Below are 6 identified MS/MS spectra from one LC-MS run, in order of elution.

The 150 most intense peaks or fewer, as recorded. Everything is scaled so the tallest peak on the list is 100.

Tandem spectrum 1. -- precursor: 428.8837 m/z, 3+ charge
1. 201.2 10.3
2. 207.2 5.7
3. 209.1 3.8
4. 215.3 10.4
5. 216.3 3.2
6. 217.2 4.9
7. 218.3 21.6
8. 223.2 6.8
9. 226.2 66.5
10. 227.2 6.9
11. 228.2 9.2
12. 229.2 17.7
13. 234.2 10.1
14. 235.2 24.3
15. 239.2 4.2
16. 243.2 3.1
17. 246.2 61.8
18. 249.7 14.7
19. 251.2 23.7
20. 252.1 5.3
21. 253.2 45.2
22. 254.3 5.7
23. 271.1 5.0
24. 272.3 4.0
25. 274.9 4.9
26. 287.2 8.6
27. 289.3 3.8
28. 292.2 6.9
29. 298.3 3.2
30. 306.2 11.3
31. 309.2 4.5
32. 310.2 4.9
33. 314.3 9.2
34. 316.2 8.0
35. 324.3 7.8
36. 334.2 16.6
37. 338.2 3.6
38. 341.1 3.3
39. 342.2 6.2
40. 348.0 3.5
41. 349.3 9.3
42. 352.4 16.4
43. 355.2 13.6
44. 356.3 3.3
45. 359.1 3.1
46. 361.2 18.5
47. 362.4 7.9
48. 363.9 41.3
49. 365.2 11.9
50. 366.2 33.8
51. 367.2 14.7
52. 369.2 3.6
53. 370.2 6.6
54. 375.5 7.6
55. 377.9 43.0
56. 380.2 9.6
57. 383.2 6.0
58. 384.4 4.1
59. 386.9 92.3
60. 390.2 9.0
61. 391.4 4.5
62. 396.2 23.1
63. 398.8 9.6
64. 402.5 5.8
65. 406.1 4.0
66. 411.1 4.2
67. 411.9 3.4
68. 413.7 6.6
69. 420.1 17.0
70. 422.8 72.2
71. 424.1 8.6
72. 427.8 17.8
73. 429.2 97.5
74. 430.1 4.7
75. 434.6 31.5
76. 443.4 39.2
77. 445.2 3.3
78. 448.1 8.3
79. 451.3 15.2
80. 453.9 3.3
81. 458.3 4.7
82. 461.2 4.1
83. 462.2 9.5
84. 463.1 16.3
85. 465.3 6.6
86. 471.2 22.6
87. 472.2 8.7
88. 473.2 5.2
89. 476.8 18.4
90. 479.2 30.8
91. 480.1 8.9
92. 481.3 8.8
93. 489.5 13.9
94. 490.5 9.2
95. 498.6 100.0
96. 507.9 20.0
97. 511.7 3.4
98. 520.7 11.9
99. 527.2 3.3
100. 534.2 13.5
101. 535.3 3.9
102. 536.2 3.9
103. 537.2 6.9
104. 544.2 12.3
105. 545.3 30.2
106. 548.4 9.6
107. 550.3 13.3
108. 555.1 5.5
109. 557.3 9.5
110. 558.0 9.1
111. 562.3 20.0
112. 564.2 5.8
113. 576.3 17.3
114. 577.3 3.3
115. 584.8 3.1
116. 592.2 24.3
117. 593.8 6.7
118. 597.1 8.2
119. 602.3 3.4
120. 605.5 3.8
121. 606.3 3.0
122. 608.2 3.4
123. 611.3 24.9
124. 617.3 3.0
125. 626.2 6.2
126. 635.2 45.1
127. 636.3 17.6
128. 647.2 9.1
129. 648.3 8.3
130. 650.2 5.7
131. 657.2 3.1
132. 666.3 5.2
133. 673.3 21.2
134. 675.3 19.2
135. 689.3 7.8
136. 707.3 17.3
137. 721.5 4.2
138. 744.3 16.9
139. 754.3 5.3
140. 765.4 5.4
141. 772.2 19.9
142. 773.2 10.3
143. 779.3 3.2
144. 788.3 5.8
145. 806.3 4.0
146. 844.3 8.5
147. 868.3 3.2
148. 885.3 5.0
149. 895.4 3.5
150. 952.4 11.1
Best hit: GNVEIHTNAMAK
Match confidence: 99%
Error: +0.0 ppm
Bonds covered: 8 of 11
From protein: Dihydrolipoyl dehydrogenase (pdhD, P21880)
Precursor neutral mass: 1283.629 Da
Fragment matches: 218.3 is y2, 253.2 is b3-H2O, 271.1 is b3, 349.3 is y3, 386.9 is y7++, 420.1 is y4, 443.4 is y8++, 507.9 is y9++, 534.2 is y5 or b10++, 557.3 is y10++, 635.2 is y6, 636.3 is y6 isotope, 772.2 is y7, 773.2 is y7 isotope

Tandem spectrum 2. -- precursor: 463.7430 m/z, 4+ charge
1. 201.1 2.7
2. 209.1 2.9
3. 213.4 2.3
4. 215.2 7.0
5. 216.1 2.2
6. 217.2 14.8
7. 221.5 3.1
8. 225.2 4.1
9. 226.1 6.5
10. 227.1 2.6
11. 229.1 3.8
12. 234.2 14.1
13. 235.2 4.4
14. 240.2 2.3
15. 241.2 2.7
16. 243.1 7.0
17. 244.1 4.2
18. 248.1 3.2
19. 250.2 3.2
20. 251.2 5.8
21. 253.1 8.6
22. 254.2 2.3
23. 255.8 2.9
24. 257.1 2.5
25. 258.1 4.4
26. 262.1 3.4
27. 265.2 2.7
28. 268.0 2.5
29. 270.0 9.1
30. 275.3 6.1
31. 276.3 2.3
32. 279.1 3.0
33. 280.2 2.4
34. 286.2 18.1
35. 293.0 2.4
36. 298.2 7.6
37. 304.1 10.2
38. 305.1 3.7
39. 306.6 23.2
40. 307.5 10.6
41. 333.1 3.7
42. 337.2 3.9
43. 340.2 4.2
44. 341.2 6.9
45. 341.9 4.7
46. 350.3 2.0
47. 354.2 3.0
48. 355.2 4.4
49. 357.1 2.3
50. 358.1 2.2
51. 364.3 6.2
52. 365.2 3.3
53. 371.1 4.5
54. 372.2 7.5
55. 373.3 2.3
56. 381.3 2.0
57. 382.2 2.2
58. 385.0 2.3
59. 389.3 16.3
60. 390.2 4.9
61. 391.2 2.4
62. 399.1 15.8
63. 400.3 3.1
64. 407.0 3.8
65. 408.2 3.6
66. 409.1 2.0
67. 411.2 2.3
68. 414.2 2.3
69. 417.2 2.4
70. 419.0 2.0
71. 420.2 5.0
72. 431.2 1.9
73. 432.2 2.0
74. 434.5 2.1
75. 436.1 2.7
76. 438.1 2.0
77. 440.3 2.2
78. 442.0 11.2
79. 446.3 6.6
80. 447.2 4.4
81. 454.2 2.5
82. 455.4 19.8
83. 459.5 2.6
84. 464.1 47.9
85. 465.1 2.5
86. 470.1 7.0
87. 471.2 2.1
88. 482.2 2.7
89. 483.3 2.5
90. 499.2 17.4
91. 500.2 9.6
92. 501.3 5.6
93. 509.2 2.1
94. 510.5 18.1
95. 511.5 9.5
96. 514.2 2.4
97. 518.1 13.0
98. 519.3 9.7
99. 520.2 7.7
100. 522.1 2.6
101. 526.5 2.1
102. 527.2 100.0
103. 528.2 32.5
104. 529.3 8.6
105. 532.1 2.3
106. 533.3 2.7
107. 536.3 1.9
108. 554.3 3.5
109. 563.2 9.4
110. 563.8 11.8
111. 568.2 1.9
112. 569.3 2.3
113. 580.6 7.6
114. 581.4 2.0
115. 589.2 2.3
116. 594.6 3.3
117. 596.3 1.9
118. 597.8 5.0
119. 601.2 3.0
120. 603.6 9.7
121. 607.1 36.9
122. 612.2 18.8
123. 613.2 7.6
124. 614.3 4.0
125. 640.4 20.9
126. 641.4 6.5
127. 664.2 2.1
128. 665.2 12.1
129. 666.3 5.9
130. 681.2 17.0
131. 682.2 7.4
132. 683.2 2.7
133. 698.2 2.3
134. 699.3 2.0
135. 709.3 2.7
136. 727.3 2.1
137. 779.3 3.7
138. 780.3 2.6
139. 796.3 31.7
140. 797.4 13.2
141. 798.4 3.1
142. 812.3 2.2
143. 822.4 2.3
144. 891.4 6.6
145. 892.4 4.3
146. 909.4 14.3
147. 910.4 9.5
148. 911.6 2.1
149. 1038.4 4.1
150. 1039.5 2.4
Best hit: LREAGISSEIDYENKK
Match confidence: 99%
Error: +3.0 ppm
Bonds covered: 10 of 15
From protein: Histidine--tRNA ligase (hisS, O32039)
Precursor neutral mass: 1850.943 Da
Fragment matches: 253.1 is b2-NH3, 270.0 is b2, 389.3 is y3, 390.2 is y3 isotope, 470.1 is b4, 471.2 is b4 isotope, 499.2 is a5, 518.1 is y4, 527.2 is b5, 528.2 is b5 isotope, 563.2 is y9++, 607.1 is y10++, 612.2 is a6, 640.4 is b6, 641.4 is b6 isotope, 681.2 is y5, 682.2 is y5 isotope, 796.3 is y6, 797.4 is y6 isotope, 909.4 is y7, 910.4 is y7 isotope

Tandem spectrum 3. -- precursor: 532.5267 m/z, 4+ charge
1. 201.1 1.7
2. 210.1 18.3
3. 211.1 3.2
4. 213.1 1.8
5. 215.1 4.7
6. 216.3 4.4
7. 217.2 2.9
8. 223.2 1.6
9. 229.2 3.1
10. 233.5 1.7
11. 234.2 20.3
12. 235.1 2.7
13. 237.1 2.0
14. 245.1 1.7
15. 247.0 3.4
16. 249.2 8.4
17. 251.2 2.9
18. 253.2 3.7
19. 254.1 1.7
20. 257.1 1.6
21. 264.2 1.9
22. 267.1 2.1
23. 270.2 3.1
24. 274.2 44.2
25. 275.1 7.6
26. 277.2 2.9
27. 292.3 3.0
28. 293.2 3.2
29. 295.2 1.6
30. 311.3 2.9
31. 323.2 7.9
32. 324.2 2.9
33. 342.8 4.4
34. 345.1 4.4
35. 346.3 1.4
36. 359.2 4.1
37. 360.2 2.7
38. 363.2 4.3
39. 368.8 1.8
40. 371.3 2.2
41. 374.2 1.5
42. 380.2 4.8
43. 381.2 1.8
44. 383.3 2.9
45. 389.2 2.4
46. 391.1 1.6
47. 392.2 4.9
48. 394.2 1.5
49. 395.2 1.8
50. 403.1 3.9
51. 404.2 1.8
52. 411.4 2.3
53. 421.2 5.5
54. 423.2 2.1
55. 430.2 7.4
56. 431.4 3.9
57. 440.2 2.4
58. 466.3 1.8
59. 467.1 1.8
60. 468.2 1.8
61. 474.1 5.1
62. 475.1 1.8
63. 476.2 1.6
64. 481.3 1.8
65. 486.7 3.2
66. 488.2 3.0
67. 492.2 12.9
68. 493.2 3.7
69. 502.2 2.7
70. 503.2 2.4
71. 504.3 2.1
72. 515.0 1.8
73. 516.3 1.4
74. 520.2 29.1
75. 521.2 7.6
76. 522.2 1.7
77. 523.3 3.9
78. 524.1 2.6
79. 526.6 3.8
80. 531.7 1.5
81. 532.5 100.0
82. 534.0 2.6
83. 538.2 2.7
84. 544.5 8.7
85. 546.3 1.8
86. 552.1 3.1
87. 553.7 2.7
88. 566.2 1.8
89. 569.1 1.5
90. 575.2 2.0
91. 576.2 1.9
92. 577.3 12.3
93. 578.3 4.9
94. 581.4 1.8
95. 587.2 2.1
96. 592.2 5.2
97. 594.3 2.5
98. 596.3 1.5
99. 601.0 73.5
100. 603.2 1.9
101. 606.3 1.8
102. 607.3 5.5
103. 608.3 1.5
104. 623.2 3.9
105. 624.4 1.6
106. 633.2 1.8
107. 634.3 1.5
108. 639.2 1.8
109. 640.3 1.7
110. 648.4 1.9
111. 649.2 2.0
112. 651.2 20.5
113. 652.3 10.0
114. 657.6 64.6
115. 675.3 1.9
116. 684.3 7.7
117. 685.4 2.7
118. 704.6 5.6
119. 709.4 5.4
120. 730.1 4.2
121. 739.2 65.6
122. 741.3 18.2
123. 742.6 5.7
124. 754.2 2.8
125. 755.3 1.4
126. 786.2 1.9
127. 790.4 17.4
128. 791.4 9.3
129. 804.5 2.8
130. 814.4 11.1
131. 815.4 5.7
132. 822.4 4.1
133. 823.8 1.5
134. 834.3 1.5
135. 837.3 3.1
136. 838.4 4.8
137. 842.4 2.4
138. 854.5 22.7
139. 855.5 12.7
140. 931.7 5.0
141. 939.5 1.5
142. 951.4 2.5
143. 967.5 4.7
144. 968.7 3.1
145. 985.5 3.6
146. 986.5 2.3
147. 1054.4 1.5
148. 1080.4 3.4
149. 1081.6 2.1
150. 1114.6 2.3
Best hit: KYEVMYIIRPNIDEESK
Match confidence: 99%
Error: +2.8 ppm
Bonds covered: 10 of 16
From protein: Small ribosomal subunit protein bS6 (rpsF, P21468)
Precursor neutral mass: 2126.078 Da
Fragment matches: 234.2 is y2, 274.2 is b2-H2O, 363.2 is y3, 421.2 is b3, 492.2 is y4, 493.2 is y4 isotope, 520.2 is b4, 521.2 is b4 isotope, 544.5 is y9++, 601.0 is y10++, 607.3 is y5, 608.3 is y5 isotope, 651.2 is b5, 652.3 is b5 isotope, 657.6 is y11++, 739.2 is y12++, 814.4 is b6, 815.4 is b6 isotope

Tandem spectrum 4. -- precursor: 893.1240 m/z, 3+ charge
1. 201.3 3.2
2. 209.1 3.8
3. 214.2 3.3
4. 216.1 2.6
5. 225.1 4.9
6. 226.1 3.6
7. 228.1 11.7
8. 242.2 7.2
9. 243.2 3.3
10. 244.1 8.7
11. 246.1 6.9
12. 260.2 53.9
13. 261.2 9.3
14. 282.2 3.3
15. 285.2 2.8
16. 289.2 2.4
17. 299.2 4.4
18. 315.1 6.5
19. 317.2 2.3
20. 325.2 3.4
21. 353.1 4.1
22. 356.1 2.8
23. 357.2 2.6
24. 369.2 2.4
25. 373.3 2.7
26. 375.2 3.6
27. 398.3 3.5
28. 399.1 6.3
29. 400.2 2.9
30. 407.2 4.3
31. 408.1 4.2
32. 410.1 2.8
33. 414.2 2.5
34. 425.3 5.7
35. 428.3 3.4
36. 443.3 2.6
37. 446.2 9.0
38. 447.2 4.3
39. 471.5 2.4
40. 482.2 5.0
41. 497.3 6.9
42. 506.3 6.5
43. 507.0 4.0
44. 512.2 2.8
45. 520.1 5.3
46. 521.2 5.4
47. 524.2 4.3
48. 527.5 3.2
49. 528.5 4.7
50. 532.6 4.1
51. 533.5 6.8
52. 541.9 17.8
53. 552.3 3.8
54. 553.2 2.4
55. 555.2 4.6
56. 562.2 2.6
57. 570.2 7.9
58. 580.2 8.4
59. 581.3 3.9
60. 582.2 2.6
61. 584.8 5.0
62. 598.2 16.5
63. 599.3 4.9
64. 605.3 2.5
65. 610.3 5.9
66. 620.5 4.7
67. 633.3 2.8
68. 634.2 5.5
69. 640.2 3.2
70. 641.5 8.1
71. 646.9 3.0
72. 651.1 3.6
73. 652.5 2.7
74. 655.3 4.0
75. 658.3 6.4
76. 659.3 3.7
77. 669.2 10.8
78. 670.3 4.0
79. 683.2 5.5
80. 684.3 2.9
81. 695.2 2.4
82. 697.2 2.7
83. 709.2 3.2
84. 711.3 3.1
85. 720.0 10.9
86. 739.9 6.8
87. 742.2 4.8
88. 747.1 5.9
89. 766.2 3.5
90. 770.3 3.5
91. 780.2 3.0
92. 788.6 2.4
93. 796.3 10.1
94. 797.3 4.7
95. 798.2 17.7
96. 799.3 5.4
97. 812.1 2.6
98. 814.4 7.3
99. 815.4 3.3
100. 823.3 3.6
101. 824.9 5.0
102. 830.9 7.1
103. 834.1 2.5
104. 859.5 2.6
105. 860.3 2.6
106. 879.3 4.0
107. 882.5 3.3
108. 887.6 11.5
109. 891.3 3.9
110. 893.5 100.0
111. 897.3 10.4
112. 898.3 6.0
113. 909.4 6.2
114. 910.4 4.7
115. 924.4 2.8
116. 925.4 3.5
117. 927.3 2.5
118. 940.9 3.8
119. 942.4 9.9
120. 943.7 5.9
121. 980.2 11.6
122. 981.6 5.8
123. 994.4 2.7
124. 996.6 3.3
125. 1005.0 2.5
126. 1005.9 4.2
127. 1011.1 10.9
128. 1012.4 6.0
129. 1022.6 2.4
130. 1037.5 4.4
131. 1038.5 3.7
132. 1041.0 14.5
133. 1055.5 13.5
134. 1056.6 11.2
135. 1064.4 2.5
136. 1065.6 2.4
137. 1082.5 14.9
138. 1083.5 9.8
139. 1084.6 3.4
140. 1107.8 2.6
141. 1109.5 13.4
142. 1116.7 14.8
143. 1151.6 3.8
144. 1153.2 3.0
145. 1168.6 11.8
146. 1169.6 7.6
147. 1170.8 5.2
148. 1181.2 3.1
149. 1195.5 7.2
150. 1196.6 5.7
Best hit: TSGAGSHAEVNALNEALLQRPDADLK
Match confidence: 99%
Error: +1.3 ppm
Bonds covered: 20 of 25
From protein: Toxin YwqJ (ywqJ, P96722)
Precursor neutral mass: 2676.350 Da
Fragment matches: 246.1 is b3, 260.2 is y2, 317.2 is b4, 356.1 is b5-H2O, 375.2 is y3, 446.2 is y4, 506.3 is b11++, 541.9 is b12++, 570.2 is a7, 580.2 is b7-H2O, 581.3 is b7-H2O isotope, 584.8 is y10++, 598.2 is b7 or b13++, 620.5 is y11++, 640.2 is y6-H2O, 655.3 is b14++, 658.3 is y6, 669.2 is b8, 670.3 is b8 isotope, 720.0 is b15++, 780.2 is b9-H2O, 796.3 is y7-H2O, 797.3 is y7-H2O isotope, 798.2 is b9, 799.3 is b9 isotope, 814.4 is y7, 815.4 is y7 isotope, 897.3 is b10, 898.3 is b10 isotope, 924.4 is y8-H2O, 942.4 is y8, 994.4 is b11-NH3, 1005.0 is y18++, 1037.5 is y9-H2O, 1041.0 is y19++, 1055.5 is y9, 1056.6 is y9 isotope, 1064.4 is b12-H2O, 1082.5 is b12, 1083.5 is b12 isotope, 1109.5 is y20++, 1116.7 is b22++, 1151.6 is y10-NH3, 1168.6 is y10, 1169.6 is y10 isotope, 1195.5 is b13, 1196.6 is b13 isotope

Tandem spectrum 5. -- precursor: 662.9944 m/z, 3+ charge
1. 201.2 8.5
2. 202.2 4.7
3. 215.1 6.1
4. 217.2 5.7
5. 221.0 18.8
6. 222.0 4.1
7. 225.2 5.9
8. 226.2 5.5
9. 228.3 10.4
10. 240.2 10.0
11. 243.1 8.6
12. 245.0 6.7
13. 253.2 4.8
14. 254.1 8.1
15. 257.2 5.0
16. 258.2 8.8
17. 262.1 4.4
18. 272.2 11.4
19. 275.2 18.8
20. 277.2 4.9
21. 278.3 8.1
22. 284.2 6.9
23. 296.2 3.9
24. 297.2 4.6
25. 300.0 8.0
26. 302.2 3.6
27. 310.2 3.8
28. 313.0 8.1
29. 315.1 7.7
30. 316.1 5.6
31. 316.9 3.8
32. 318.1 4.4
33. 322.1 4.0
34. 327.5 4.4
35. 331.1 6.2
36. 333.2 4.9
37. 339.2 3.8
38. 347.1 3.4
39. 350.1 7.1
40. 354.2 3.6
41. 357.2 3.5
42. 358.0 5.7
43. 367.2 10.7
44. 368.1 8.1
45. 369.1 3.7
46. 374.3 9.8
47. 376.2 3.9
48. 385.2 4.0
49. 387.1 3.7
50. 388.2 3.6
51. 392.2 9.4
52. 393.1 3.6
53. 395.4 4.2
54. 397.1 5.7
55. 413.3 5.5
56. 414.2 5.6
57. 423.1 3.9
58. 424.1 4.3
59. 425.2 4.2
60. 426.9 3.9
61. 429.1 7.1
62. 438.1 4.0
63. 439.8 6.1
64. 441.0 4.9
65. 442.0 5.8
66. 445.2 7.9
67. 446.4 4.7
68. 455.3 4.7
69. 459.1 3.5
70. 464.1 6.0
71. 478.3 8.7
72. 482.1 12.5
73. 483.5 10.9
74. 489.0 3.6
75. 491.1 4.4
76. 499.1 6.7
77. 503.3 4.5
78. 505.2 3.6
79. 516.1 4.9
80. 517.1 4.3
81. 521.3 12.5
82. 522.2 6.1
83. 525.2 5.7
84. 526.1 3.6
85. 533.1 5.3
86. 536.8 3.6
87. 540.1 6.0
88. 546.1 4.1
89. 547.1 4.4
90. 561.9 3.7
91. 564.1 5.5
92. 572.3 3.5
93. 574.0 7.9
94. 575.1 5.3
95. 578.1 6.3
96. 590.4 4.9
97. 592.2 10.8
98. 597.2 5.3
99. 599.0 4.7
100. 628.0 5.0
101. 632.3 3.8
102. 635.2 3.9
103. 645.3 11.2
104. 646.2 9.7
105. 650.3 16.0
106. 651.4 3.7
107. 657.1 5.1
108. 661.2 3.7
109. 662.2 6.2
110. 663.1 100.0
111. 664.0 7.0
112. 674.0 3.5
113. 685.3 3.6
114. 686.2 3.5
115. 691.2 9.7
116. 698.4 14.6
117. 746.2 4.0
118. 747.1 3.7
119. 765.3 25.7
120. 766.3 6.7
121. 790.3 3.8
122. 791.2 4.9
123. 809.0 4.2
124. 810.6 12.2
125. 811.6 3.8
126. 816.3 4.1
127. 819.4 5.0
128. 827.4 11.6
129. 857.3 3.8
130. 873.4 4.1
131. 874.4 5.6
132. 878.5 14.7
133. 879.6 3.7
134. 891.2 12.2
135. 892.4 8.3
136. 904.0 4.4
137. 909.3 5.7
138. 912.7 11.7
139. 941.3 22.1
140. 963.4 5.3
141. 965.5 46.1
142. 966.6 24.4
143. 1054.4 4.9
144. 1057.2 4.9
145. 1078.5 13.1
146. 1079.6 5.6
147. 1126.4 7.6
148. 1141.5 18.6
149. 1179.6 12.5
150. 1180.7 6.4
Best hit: YGEQNSETISLDEFVKK
Match confidence: 99%
Error: +1.6 ppm
Bonds covered: 12 of 16
From protein: Threonine--tRNA ligase 1 (thrS, P18255)
Precursor neutral mass: 1985.961 Da
Fragment matches: 221.0 is b2, 257.2 is y2-H2O, 258.2 is y2-NH3, 275.2 is y2, 350.1 is b3, 357.2 is y3-NH3, 374.3 is y3, 455.3 is b8++, 521.3 is y4, 590.4 is y10++, 592.2 is b5, 632.3 is y5-H2O, 650.3 is y5, 651.4 is y5 isotope, 698.4 is y12++, 765.3 is y6, 766.3 is y6 isotope, 790.3 is b7-H2O, 819.4 is y14++, 878.5 is y7, 879.6 is y7 isotope, 909.3 is b8, 965.5 is y8, 966.6 is y8 isotope, 1078.5 is y9, 1079.6 is y9 isotope, 1179.6 is y10, 1180.7 is y10 isotope

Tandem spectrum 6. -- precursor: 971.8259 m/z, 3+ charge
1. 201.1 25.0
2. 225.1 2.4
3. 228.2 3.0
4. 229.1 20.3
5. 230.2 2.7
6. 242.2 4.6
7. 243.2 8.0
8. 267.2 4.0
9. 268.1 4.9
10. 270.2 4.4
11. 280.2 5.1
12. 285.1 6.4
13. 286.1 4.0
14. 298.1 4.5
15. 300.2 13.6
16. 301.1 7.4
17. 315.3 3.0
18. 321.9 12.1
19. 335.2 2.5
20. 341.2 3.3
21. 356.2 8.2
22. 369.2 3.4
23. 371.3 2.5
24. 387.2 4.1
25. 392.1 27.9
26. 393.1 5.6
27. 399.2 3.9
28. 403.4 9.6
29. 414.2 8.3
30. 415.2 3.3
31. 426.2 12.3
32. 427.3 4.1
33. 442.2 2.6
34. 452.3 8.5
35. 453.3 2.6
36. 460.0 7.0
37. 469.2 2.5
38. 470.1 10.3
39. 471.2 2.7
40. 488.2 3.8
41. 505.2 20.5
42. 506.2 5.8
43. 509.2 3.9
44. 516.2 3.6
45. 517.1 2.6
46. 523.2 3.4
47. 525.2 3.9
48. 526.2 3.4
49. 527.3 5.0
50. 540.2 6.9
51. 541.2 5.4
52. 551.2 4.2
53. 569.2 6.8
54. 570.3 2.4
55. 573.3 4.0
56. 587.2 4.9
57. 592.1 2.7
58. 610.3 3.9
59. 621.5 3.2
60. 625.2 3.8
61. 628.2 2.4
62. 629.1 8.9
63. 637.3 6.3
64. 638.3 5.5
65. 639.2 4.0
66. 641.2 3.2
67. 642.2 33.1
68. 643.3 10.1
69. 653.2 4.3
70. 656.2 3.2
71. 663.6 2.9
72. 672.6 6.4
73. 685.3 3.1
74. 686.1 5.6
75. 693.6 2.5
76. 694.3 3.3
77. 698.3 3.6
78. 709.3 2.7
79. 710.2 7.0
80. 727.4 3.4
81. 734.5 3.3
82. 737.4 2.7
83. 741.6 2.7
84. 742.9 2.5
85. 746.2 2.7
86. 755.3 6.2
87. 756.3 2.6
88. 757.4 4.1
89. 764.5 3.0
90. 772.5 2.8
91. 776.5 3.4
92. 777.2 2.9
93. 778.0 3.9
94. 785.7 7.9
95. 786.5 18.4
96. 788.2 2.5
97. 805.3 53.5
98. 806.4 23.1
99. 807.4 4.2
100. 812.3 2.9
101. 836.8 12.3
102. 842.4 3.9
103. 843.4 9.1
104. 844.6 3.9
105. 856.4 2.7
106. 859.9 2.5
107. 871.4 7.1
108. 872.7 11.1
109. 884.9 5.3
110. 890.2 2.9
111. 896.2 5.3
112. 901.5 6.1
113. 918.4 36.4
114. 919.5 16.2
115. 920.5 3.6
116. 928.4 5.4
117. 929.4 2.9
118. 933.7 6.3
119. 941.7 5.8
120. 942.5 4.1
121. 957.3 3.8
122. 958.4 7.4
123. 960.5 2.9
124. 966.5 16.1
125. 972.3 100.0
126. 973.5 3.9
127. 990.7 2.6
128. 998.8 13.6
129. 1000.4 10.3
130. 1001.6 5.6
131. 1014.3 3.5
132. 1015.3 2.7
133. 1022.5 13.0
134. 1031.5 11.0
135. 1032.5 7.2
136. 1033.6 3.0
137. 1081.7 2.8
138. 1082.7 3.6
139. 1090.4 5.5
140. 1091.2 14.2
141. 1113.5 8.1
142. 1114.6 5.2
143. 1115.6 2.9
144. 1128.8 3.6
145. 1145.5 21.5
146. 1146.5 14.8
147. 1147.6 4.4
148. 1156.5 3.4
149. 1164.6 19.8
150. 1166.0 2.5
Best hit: DLASTVFHELETPSIQNLIYHIGC(+57.02)R
Match confidence: 99%
Error: +2.3 ppm
Bonds covered: 18 of 24
From protein: Uric acid degradation bifunctional protein PucL (pucL, O32141)
Precursor neutral mass: 2912.456 Da
Fragment matches: 201.1 is a2, 229.1 is b2, 300.2 is b3, 335.2 is y2, 387.2 is b4, 392.1 is y3, 393.1 is y3 isotope, 470.1 is b5-H2O, 471.2 is b5-H2O isotope, 505.2 is y4, 506.2 is y4 isotope, 569.2 is b6-H2O, 570.3 is b6-H2O isotope, 587.2 is b6, 637.3 is y10++, 642.2 is y5, 643.3 is y5 isotope, 672.6 is b12++, 755.3 is b14-H2O++, 805.3 is y6, 806.4 is y6 isotope, 843.4 is y21+++ or a8, 871.4 is b8, 884.9 is b16++, 918.4 is y7, 919.5 is y7 isotope, 1000.4 is b9, 1001.6 is b9 isotope, 1022.5 is y17++, 1031.5 is y8, 1032.5 is y8 isotope, 1090.4 is y18++, 1113.5 is b10, 1114.6 is b10 isotope, 1145.5 is y9, 1146.5 is y9 isotope, 1164.6 is y19++

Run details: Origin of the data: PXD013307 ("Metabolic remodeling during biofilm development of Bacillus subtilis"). The biological source of the sample is Bacillus subtilis subsp. subtilis NCIB 3610 = ATCC 6051 = DSM 10. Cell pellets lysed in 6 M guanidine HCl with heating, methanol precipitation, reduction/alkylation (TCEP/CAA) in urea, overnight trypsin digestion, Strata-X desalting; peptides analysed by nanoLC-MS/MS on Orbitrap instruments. Recorded for this sample: strain: NCIB 3610; material: pellicle biofilm cells; time: 32 h. The enzyme used for digestion was trypsin. Precursors were fragmented using HCD. Expect fragment mass errors of up to 0.5 m/z.